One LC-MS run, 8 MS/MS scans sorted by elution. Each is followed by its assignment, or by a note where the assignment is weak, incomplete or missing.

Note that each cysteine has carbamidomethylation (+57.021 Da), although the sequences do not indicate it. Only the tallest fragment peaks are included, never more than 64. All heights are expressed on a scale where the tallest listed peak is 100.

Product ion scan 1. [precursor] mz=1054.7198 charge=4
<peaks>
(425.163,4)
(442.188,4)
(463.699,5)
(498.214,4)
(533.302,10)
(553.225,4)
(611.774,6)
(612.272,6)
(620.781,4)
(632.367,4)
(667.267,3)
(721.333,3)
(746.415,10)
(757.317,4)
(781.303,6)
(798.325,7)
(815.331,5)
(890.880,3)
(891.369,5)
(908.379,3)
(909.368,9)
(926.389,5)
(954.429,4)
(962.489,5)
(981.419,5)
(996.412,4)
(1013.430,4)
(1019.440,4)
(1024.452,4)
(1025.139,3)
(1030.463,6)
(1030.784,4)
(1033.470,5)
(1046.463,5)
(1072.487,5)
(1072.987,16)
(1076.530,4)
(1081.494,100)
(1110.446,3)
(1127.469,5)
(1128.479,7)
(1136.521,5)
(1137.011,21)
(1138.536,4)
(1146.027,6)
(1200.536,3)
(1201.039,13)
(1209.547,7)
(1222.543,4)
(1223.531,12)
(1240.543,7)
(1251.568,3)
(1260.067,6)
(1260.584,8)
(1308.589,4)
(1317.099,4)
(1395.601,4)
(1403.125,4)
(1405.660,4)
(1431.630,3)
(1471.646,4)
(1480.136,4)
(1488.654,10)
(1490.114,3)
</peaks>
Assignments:
425.163 b4-NH3
442.188 b4
533.302 y5
553.225 b5-NH3
632.367 y6
667.267 b6-NH3
721.333 y20³⁺
746.415 y7
781.303 b7-NH3
798.325 b7
908.379 b8-H2O
909.368 b8-NH3
926.389 b8
962.489 y9
996.412 b9-NH3
1013.430 b9
1024.452 y19-NH3²⁺
1030.463 y29³⁺
1072.487 y20-H2O²⁺
1072.987 y20-NH3²⁺
1076.530 y10
1081.494 y20²⁺
1110.446 b10-NH3
1127.469 b10
1128.479 b10+i
1136.521 y21-H2O²⁺
1137.011 y21-NH3²⁺
1200.536 y22-H2O²⁺
1201.039 y22-NH3²⁺
1209.547 y22²⁺
1222.543 b11-H2O
1223.531 b11-NH3
1240.543 b11
1251.568 y23-NH3²⁺
1260.067 y23²⁺
1308.589 y24-NH3²⁺
1317.099 y24²⁺
1403.125 y26²⁺
1405.660 y13
1431.630 y27²⁺
1480.136 y28-NH3²⁺
1488.654 y28²⁺
Best candidate: QPTDQNNQSNLNGGN[Deamidated]NTQQPGTNSHYNNTNTDNVSGLTR
Confidence in the match: tentative
Next best: QPTDQNNQSNLN[Deamidated]GGNNTQQPGTNSHYNNTNTDNVSGLTR [speculative]; QPTDQNNQSNLNGGNN[Deamidated]TQQPGTNSHYNNTNTDNVSGLTR [speculative]
Species: Saccharomyces cerevisiae

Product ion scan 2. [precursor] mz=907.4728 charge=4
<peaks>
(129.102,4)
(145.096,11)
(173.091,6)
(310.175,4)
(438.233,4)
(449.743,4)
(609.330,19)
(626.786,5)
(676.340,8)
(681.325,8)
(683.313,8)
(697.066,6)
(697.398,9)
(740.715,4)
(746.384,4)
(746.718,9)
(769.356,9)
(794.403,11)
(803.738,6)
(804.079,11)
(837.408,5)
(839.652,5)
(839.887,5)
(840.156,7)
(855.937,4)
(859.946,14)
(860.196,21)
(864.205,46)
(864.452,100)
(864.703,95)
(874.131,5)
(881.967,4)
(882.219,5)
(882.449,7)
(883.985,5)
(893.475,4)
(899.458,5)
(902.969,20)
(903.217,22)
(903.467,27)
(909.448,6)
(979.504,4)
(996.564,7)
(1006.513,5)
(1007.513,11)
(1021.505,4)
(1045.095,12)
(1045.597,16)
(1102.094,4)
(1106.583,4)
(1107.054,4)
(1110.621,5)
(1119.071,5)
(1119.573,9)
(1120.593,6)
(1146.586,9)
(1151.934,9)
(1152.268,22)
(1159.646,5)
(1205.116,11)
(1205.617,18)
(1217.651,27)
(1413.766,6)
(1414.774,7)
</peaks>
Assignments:
129.102 y1-H2O
145.096 a2
173.091 b2
310.175 y2
438.233 y3
609.330 y10²⁺
681.325 y5
697.066 y18³⁺
697.398 y18³⁺+i
769.356 b14²⁺
794.403 y6
803.738 b22³⁺
804.079 b22³⁺+i
864.205 y30⁴⁺
864.452 y30⁴⁺+i
864.703 y30⁴⁺+2i
883.985 y15²⁺
893.475 y7
902.969 parent-NH3⁴⁺
903.217 parent-NH3⁴⁺+i
903.467 parent-NH3⁴⁺+2i
996.564 y17²⁺
1007.513 y8
1045.095 y18²⁺
1045.597 y18²⁺+i
1102.094 y19²⁺
1107.054 b20²⁺
1119.573 y29³⁺
1120.593 y9
1146.586 b21-H2O²⁺
1151.934 y30³⁺
1152.268 y30³⁺+i
1205.116 b22²⁺
1205.617 b22²⁺+i
1217.651 y10
1413.766 y12
1414.774 y12+i
Best candidate: TAPNSNKTHTEQNNPPKPQKPVPLNVLQDQYK at M+1
Confidence in the match: good
Next best: none in contention
Chemical formula: C158H253N47O51
Species: Saccharomyces cerevisiae

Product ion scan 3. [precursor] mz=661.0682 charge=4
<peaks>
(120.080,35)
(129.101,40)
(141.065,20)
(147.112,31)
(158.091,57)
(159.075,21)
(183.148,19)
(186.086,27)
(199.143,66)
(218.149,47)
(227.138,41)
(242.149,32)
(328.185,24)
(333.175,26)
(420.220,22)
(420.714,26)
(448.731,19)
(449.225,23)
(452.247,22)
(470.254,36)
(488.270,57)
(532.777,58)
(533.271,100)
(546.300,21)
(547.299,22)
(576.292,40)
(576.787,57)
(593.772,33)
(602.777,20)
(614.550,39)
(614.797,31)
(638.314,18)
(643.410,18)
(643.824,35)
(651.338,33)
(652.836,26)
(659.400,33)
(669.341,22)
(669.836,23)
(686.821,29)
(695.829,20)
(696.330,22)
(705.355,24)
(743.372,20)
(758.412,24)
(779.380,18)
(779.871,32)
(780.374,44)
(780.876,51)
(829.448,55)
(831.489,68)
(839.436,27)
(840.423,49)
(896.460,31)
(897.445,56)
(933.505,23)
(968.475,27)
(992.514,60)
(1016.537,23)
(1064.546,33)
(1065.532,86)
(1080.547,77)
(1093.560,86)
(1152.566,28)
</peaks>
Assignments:
120.080 Imm-F
129.101 y1-H2O
147.112 y1
158.091 a2
186.086 b2
218.149 y2
333.175 y3
420.714 y8²⁺
449.225 y9²⁺
533.271 y11²⁺
576.787 y12²⁺
614.550 y24⁴⁺
614.797 y24⁴⁺+i
669.836 y14²⁺
705.355 y15²⁺
743.372 y7
840.423 y8
897.445 y9
968.475 y10
1065.532 y11
1152.566 y12
Best candidate: NAPLDSKDENFASVSPAGPSSVHN[Deamidated]AK at M+1
Confidence in the match: tentative
Next best: NAPLDSKDEN[Deamidated]FASVSPAGPSSVHN[Deamidated]AK [speculative]

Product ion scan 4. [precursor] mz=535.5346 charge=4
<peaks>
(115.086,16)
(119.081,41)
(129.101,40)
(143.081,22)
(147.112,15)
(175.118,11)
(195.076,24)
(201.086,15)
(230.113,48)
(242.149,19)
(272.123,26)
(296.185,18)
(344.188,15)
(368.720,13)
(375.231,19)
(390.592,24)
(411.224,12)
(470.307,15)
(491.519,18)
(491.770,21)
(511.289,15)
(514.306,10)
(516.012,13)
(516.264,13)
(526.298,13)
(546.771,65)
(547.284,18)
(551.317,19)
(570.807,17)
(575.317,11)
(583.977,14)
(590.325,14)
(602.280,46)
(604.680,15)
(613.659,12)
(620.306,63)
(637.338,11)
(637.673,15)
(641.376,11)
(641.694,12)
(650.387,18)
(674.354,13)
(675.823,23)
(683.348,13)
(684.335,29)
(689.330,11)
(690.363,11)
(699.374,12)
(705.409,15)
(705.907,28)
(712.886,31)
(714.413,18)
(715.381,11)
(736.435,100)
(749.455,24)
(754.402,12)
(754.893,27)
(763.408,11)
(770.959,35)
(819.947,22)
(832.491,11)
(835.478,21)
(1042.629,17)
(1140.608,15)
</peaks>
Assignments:
129.101 y1-H2O
147.112 y1
230.113 b2
272.123 int(AAE)
375.231 y6²⁺
411.224 y3
570.807 y9²⁺
613.659 y15³⁺
637.338 y16³⁺
637.673 y16³⁺+i
650.387 y11-H3PO4²⁺
690.363 y11-H2O²⁺
699.374 y11²⁺
714.413 y12-H3PO4²⁺
749.455 y6
754.402 y12-H2O²⁺
754.893 y12-NH3²⁺
763.408 y12²⁺
770.959 y13-H3PO4²⁺
819.947 y13²⁺
832.491 y7-H3PO4
835.478 y14-H3PO4²⁺
1042.629 y9-H3PO4
1140.608 y9
Best candidate: TQAAELQEKPLT[Phospho]PLKYTK
Confidence in the match: firm
Next best: none in contention
Chemical formula: C93H156N23O32P
Species: Saccharomyces cerevisiae

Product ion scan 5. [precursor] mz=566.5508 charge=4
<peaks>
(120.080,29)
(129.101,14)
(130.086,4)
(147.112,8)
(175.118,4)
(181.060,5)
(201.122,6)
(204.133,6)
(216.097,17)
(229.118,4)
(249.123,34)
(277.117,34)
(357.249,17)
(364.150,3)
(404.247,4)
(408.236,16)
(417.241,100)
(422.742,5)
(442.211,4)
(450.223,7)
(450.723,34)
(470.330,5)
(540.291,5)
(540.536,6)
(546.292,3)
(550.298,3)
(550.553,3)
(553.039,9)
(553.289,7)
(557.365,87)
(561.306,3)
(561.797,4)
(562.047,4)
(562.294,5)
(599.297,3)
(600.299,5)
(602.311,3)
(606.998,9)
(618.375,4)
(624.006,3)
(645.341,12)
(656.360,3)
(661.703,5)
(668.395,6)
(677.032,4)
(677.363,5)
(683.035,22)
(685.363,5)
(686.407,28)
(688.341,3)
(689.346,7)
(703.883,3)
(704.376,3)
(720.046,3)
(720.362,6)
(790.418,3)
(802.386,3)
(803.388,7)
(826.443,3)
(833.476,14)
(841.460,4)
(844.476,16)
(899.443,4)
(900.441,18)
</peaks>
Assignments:
120.080 Imm-F
129.101 y1-H2O
130.086 y1-NH3
147.112 y1
204.133 y2
216.097 b2
404.247 y4
422.742 y8²⁺
550.298 parent-CH4SO⁴⁺
550.553 parent-CH4SO⁴⁺+i
561.306 y15³⁺
561.797 parent-H2O⁴⁺
562.047 parent-NH3⁴⁺
562.294 parent-NH3⁴⁺+i
606.998 y16³⁺
618.375 y6
645.341 y17³⁺
683.035 y18³⁺
703.883 y13²⁺
841.460 y15²⁺
844.476 y8
Best candidate: SQIDHFKSM[Oxidation]LSKPETLSIGK at M+1
Confidence in the match: firm
Next best: none in contention
Chemical formula: C99H164N26O32S
Species: Saccharomyces cerevisiae

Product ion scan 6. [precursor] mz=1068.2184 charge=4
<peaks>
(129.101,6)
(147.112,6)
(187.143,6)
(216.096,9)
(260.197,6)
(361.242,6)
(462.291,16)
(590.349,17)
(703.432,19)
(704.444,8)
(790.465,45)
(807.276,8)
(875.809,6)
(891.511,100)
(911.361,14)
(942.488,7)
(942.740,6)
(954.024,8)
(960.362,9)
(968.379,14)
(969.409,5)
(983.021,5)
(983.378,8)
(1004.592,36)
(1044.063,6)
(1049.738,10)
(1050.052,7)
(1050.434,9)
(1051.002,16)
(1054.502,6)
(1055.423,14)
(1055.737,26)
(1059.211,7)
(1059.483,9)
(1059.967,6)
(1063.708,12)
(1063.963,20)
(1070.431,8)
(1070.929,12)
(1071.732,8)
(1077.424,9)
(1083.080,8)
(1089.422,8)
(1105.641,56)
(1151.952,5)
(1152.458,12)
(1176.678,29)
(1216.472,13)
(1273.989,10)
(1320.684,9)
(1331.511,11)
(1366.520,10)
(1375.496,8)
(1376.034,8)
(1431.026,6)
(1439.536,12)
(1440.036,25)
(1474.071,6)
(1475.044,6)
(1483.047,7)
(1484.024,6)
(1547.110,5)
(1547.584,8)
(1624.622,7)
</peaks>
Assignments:
129.101 y1-H2O
147.112 y1
216.096 int(SQ)
260.197 y2
361.242 y3
462.291 y4
590.349 y5
703.432 y6
790.465 y7
807.276 b9
891.511 y8
911.361 b18²⁺
968.379 b19²⁺
1004.592 y9
1063.708 parent-NH3⁴⁺
1063.963 parent-NH3⁴⁺+i
1070.431 b21²⁺
1070.929 b21²⁺+i
1105.641 y10
1151.952 b22²⁺
1152.458 b22²⁺+i
1176.678 y11
1216.472 b23²⁺
1273.989 b24²⁺
1331.511 b25²⁺
1366.520 b26-NH3²⁺
1431.026 b27-NH3²⁺
1439.536 b27²⁺
1440.036 b27²⁺+i
1474.071 b28-H2O²⁺
1483.047 b28²⁺
1624.622 b31-NH3²⁺
Best candidate: SSGDNSGSDGKN[Deamidated]DDDVNRNGFYEDDSESQATLTSLQTTLK at M+1
Confidence in the match: fair
Next best: SSGDNSGSDGKNDDDVNRN[Deamidated]GFYEDDSESQ[Deamidated]ATLTSLQTTLK [speculative]

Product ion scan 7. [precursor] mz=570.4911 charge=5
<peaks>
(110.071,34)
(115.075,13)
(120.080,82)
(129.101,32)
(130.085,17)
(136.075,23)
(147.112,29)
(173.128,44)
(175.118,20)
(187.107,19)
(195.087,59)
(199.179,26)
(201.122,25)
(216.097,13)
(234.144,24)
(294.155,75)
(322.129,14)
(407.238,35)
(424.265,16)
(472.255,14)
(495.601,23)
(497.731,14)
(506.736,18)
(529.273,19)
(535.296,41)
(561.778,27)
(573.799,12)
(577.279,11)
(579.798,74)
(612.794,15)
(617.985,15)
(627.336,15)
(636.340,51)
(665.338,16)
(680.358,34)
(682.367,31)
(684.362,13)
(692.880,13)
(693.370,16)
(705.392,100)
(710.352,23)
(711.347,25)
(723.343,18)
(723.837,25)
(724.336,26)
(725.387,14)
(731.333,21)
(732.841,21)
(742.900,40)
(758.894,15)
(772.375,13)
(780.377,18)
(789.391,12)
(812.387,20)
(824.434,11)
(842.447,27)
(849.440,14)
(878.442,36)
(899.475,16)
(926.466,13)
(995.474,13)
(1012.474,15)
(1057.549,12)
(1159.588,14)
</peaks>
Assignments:
110.071 Imm-H
120.080 Imm-F
129.101 y1-H2O
130.085 y1-NH3
147.112 y1
173.128 int(SL-CO)
195.087 b2
201.122 int(SL)
216.097 int(TN)
234.144 y2
294.155 b3
407.238 b4
472.255 y8²⁺
529.273 y9²⁺
535.296 b5
579.798 y10²⁺
617.985 y16³⁺
627.336 y11-H2O²⁺
636.340 y11²⁺
665.338 b6-NH3
682.367 b6
684.362 y12-NH3²⁺
692.880 y12²⁺
705.392 y6
723.837 b12-H2O²⁺
724.336 b12-H2O²⁺+i
732.841 b12²⁺
780.377 b13-H2O²⁺
824.434 y7-H2O
842.447 y7
926.466 y16²⁺
995.474 b17-NH3²⁺
1057.549 y9
Best candidate: GHVLQFEWHQN[Deamidated]SLLTNTHPNFLSK
Confidence in the match: tentative
Next best: GHVLQFEWHQ[Deamidated]NSLLTNTHPNFLSK [speculative]; GHVLQFEWHQNSLLTNTHPNFLSK at M+1 [speculative]
Species: Saccharomyces cerevisiae

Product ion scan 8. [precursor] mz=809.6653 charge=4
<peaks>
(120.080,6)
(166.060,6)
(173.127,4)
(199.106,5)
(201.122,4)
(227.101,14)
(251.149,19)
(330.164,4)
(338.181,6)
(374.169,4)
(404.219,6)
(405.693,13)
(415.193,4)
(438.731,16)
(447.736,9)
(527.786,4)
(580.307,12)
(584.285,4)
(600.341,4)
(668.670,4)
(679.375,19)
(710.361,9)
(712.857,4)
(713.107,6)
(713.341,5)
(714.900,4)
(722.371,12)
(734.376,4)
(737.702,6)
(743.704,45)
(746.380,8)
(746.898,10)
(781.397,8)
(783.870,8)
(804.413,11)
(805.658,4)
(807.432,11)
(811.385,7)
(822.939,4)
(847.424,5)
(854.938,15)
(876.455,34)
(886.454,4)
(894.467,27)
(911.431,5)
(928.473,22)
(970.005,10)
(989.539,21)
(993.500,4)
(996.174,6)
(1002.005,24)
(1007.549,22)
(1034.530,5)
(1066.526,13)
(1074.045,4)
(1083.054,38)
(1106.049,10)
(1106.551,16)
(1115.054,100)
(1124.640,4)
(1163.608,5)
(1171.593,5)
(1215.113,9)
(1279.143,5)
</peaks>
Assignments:
120.080 Imm-F
173.127 int(SI-CO)
199.106 int(TP)
201.122 int(SI)
227.101 int(PE)
251.149 b2
330.164 int(SIE)
338.181 b3
374.169 int(PEF)
404.219 b7²⁺
405.693 y6²⁺
438.731 b8-H2O²⁺
447.736 b8²⁺
580.307 b5
584.285 y4
679.375 b6
714.900 y12-CH4SO²⁺
743.704 y18³⁺
746.380 y6-CH4SO
746.898 y12²⁺
781.397 y19³⁺
804.413 y13²⁺
807.432 b7
822.939 y14-CH4SO²⁺
847.424 y7-CH4SO
854.938 y14²⁺
876.455 b8-H2O
894.467 b8
911.431 y7
928.473 y15²⁺
970.005 y16-CH4SO²⁺
989.539 b9-H2O
993.500 y16-NH3²⁺
1002.005 y16²⁺
1007.549 b9
1034.530 y17-CH4SO²⁺
1066.526 y17²⁺
1083.054 y18-CH4SO²⁺
1106.049 y18-H2O²⁺
1106.551 y18-H2O²⁺+i
1115.054 y18²⁺
1171.593 y19²⁺
1215.113 y20²⁺
1279.143 y21²⁺
Best candidate: IHSIEVQSLPEFFTN[Deamidated]RIPSKTPEVYM[Oxidation]R
Confidence in the match: firm
Next best: none in contention
Chemical formula: C146H227N37O44S
Species: Saccharomyces cerevisiae

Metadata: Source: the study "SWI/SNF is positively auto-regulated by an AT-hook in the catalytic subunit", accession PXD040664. This one is from Saccharomyces cerevisiae. The study examines how the AT-hook in the catalytic subunit Snf2 regulates yeast SWI/SNF chromatin remodeling activity. Here, purified yeast SWI/SNF bound to nucleosomes was chemically crosslinked and analysed by crosslinking mass spectrometry to map contacts of the AT-hook with the SnAC and ATPase domains and with histones. The sample: material: purified SWI/SNF complex bound to nucleosomes; treatment: BS3 crosslinking; dose: 115 uM BS3; time: 2 h crosslinking. The digestion used trypsin. Mass spectrometer: LTQ Orbitrap Elite. Fragmentation method: HCD.